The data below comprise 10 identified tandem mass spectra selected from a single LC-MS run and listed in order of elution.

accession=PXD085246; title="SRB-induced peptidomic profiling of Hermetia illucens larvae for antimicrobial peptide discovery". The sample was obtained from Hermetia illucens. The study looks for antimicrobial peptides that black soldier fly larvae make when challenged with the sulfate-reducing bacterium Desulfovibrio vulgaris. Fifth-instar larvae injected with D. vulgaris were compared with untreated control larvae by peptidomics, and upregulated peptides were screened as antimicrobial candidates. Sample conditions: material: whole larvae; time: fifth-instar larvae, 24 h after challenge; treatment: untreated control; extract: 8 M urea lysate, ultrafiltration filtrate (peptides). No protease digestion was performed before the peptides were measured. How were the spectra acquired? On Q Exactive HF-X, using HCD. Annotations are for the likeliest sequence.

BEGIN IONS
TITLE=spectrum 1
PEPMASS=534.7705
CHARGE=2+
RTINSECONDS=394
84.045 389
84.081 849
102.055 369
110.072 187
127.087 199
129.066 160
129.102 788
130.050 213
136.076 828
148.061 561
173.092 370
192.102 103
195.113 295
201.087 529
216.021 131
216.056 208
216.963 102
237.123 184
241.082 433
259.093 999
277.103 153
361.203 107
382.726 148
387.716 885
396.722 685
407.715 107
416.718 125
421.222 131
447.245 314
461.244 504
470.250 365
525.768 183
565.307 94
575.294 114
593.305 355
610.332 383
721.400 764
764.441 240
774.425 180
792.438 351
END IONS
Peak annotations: y1 +E at 148.061 | y2 +E at 277.103 | b3 +YTR at 421.222 | b5 +AT at 593.305 | b6 +K at 721.400 | b6(2+) at 361.203 | b7 +A at 792.438 | b7(2+) at 396.722 | b8(2+) +E at 461.244 | y1-H2O at 130.050 | y2-H2O at 259.093 | b5-H2O at 575.294 | b7-H2O at 774.425 | b7-H2O(2+) at 387.716 | a2 at 237.123 | a5 at 565.307 | a7 at 764.441 | precursor-H2O(2+) at 525.768 | int(AT) at 173.092 | int(AE) at 201.087 | E-H2O immonium at 84.045 | K-NH3 immonium at 84.081 | E immonium at 102.055 | Y immonium at 136.076
Matches:
- YTRATKAEE | 99%
Modified residues: none; Monoisotopic mass: 1067.5247 Da; Explained intensity: 71%; Bonds covered: 5 of 8; From protein: 40S ribosomal protein S25 (HERILL_LOCUS15778, A0A7R8Z2E4)

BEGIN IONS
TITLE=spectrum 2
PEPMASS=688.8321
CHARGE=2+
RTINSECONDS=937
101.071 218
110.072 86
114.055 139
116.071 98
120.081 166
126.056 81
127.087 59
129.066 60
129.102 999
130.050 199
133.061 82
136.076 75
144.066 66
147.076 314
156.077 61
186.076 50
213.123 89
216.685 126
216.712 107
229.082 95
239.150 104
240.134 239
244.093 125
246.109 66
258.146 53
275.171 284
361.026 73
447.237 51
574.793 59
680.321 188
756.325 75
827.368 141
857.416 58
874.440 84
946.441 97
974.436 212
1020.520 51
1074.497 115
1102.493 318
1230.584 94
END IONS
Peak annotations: y1 +Q at 147.076 | y2 +K at 275.171 | y8 at 1020.520 | y9(2+) +Q at 574.793 | b1 +(+42.01)-A at 114.055 | b2 +D at 229.082 | b6 at 756.325 | b7 +A at 827.368 | b8 +F at 974.436 | b9 +Q at 1102.493 | b10 +K at 1230.584 | y1-H2O at 129.066 | y1-NH3 at 130.050 | y2-NH3 at 258.146 | a8 at 946.441 | a9 at 1074.497 | precursor-NH3(2+) at 680.321 | int(DQ) at 244.093 | Q immonium at 101.071 | F immonium at 120.081
Matches:
- (+42.01)-ADQNERAFQKQ | 99%
Modified residues: acetylation on the N-terminus; Monoisotopic mass: 1375.6480 Da; Explained intensity: 53%; Bonds covered: 8 of 10; From protein: Small ribosomal subunit protein uS17 (HERILL_LOCUS11245, A0A7R8UX08)

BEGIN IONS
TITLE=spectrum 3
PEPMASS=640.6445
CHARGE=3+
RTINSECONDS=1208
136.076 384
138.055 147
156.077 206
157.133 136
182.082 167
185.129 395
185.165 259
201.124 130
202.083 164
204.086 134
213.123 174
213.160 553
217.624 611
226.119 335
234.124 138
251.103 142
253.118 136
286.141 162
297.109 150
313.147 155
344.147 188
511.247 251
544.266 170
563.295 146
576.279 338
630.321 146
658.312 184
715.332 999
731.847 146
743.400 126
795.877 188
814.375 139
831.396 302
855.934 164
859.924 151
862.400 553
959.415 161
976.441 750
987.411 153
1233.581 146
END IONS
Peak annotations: y4 at 544.266 | y5 +N at 658.312 | y6 +G at 715.332 | y7 +F at 862.400 | y8 +N at 976.441 | y11 +SGI at 1233.581 | y13(2+) +TQ at 731.847 | y15(2+) +GA at 795.877 | y16(2+) +K at 859.924 | b2 +SN at 202.083 | b9 at 831.396 | y8-NH3 at 959.415 | b9-NH3 at 814.375
Matches:
- SNKGATQSGINFGNTRHM | 99%
Modified residues: none; Monoisotopic mass: 1918.9068 Da; Explained intensity: 40%; Bonds covered: 10 of 17; From protein: Transgelin (HERILL_LOCUS5737, A0A7R8YUG5)

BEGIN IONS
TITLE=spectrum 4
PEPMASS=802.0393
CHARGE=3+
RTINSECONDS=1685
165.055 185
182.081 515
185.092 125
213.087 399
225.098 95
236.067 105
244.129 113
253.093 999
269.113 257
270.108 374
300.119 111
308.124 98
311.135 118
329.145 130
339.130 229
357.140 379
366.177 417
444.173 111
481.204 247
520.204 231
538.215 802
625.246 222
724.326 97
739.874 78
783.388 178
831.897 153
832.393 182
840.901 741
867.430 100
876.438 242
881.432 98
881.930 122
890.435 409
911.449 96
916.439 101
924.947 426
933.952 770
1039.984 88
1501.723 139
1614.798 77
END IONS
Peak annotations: y1 +Y at 182.081 | y2 +S at 269.113 | y5 +PDG at 538.215 | y6 +S at 625.246 | b2 +DH at 253.093 | b3 +I at 366.177 | b4 +D at 481.204 | b6 +KD at 724.326 | b13(2+) at 739.874 | b14(2+) +S at 783.388 | b15(2+) +D at 840.901 | b16(2+) +V at 890.435 | b17(2+) +S at 933.952 | b19(2+) +PD at 1039.984 | y3-H2O at 308.124 | y5-H2O at 520.204 | b15-H2O(2+) at 831.897 | b15-NH3(2+) at 832.393 | b16-H2O(2+) at 881.432 | b17-H2O(2+) at 924.947 | a2 at 225.098 | int(SP) at 185.092 | int(PD) at 213.087 | int(DK) at 244.129 | int(PDG) at 270.108 | int(SPD) at 300.119 | int(SPDG) at 357.140 | b16-H2O(2+) isotope at 881.930
Matches:
- DHIDKDAQIRSQASDVSPDGSY | 99%
Modified residues: none; Monoisotopic mass: 2403.0939 Da; Explained intensity: 84%; Bonds covered: 12 of 21; From protein: Uncharacterized protein (HERILL_LOCUS5467, A0A7R8ULW8)

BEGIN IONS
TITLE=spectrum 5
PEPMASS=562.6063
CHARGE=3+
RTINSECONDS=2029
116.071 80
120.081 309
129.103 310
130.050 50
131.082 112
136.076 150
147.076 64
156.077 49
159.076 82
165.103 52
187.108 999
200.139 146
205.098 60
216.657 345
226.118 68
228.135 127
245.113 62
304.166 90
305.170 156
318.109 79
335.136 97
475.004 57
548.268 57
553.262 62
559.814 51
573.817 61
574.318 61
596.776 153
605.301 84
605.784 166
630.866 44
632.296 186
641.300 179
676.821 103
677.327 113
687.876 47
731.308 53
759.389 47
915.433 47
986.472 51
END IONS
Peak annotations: y2 +PA at 187.108 | b2 +AS at 159.076 | b7 at 731.308 | b9 +AI at 915.433 | b10 +A at 986.472 | b12(2+) +HS at 605.784 | b13(2+) +A at 641.300 | b14(2+) +A at 676.821 | b11-H2O(2+) at 553.262 | b12-H2O(2+) at 596.776 | b13-H2O(2+) at 632.296 | a2 at 131.082 | F immonium at 120.081 | Y immonium at 136.076 | b14(2+) isotope at 677.327
Matches:
- ASSYNAHAIAHSAAFPA | 99%
Modified residues: none; Monoisotopic mass: 1684.7958 Da; Explained intensity: 54%; Bonds covered: 8 of 16; From protein: Uncharacterized protein (HERILL_LOCUS5691, A0A7R8ULH2)

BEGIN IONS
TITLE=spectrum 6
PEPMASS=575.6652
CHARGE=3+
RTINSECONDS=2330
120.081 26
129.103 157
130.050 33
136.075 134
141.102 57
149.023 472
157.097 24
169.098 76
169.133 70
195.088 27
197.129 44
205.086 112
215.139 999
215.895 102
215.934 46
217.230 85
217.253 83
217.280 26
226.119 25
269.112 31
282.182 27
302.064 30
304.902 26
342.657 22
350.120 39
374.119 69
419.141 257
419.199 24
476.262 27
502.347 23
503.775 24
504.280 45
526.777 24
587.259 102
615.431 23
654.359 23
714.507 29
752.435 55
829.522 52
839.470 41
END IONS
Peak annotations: y4 at 502.347 | y5 +L at 615.431 | y6 +V at 714.507 | y7 +D at 829.522 | b2 +HG at 195.088 | b6 at 587.259 | b7(2+) +P at 342.657 | Y immonium at 136.075
Matches:
- HGSYAAPVIDVLKKRA | 90%
Modified residues: none; Monoisotopic mass: 1723.9733 Da; Explained intensity: 12%; Bonds covered: 7 of 15; From protein: Uncharacterized protein (HERILL_LOCUS4691, A0A7R8UJ42)

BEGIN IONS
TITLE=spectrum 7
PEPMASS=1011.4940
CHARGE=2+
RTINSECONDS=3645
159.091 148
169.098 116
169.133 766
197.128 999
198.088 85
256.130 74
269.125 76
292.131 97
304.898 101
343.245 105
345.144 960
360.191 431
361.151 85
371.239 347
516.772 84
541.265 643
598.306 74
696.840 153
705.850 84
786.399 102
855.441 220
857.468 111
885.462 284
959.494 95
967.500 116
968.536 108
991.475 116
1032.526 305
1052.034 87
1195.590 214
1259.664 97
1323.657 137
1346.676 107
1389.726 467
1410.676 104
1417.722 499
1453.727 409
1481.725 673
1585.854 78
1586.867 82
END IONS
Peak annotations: y2 +YY at 345.144 | y4 +PV at 541.265 | b3 +RTI at 371.239 | b7 at 786.399 | b8 +V at 885.462 | b9 +F at 1032.526 | b9(2+) at 516.772 | b10 +Y at 1195.590 | b10(2+) at 598.306 | b11 +Q at 1323.657 | b12 +S at 1410.676 | b12(2+) at 705.850 | b13 +A at 1481.725 | b9-CH4SO at 968.536 | b12-H2O(2+) at 696.840 | b13-CH4SO at 1417.722 | a3 at 343.245 | a8 at 857.468 | a13 at 1453.727 | int(AP) at 169.098 | int(PV-CO) at 169.133 | int(PV) at 197.128 | int(SAP) at 256.130 | int(PNG) at 269.125 | int(YQ) at 292.131 | int(PVY) at 360.191
Matches:
- RTIPNGM(+15.99)VFYQSAPVYY | 99%
Modified residues: oxidation on M7; Monoisotopic mass: 2020.9717 Da; Explained intensity: 81%; Bonds covered: 9 of 16; From protein: Uncharacterized protein (HERILL_LOCUS5158, A0A7R8YS20)

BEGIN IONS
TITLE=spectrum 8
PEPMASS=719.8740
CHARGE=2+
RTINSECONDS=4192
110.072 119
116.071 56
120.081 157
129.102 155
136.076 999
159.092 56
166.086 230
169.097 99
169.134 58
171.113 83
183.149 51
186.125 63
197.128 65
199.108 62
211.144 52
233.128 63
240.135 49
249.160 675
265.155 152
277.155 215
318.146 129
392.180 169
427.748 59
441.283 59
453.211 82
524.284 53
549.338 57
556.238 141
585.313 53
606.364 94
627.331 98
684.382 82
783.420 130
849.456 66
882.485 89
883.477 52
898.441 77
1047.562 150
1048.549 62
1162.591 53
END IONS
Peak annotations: y1 +F at 166.086 | y2 +V at 265.155 | y5 +KGV at 549.338 | y6 +G at 606.364 | y8 +GW at 849.456 | y10 +PT at 1047.562 | y10(2+) at 524.284 | y11 +D at 1162.591 | b2 +YL at 277.155 | b3 +D at 392.180 | a2 at 249.160 | int(PT-CO) at 171.113 | int(GK) at 186.125 | int(PT) at 199.108 | F immonium at 120.081 | Y immonium at 136.076 | W immonium at 159.092
Matches:
- YLDPTGWGKGVVF | 99%
Modified residues: none; Monoisotopic mass: 1437.7293 Da; Explained intensity: 64%; Bonds covered: 7 of 12; From protein: Beta-galactosidase (HERILL_LOCUS6906, A0A7R8YTT7)

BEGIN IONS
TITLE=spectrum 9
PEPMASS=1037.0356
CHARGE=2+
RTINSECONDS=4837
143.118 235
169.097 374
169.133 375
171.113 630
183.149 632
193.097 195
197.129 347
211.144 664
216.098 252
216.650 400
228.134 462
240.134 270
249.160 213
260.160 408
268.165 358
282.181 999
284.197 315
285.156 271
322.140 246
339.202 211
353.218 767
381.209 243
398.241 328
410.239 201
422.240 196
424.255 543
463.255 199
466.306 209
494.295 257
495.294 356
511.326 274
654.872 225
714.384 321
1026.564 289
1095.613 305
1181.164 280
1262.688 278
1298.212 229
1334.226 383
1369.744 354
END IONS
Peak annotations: y3 +LGA at 260.160 | b2 +GL at 171.113 | b3 +L at 284.197 | b4 +N at 398.241 | b5 +L at 511.326 | b4-NH3 at 381.209 | b5-NH3 at 494.295 | b7-NH3 at 714.384 | a2 at 143.118 | int(NLG) at 285.156 | int(TGY) at 322.140
Matches:
- GLLNLGYGYGISGLNTGYLGA | 90%
Modified residues: none; Monoisotopic mass: 2072.0579 Da; Explained intensity: 25%; Bonds covered: 5 of 20; From protein: Uncharacterized protein (HERILL_LOCUS8684, A0A7R8URU7)

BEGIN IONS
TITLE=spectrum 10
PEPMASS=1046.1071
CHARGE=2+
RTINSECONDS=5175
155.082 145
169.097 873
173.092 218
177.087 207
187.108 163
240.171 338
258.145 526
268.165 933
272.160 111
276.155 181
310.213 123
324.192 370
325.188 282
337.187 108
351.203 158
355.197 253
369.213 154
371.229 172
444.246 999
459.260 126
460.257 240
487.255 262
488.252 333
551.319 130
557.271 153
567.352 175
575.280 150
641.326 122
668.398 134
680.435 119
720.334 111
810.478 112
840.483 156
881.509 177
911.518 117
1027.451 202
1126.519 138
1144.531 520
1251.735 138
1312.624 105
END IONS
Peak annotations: y2 +GP at 173.092 | y3 +V at 272.160 | y9 at 840.483 | b3 +SAV at 258.145 | b4 +L at 371.229 | b6 +PV at 567.352 | b7 +I at 680.435 | b10 +GSS at 911.518 | b14 at 1251.735 | y2-H2O at 155.082 | y7-H2O at 668.398
Matches:
- SAVLPVIGSSLGVAPGLTSIVGP | 90%
Modified residues: none; Monoisotopic mass: 2090.1987 Da; Explained intensity: 20%; Bonds covered: 8 of 22; From protein: Uncharacterized protein (HERILL_LOCUS3992, A0A7R8YPL2)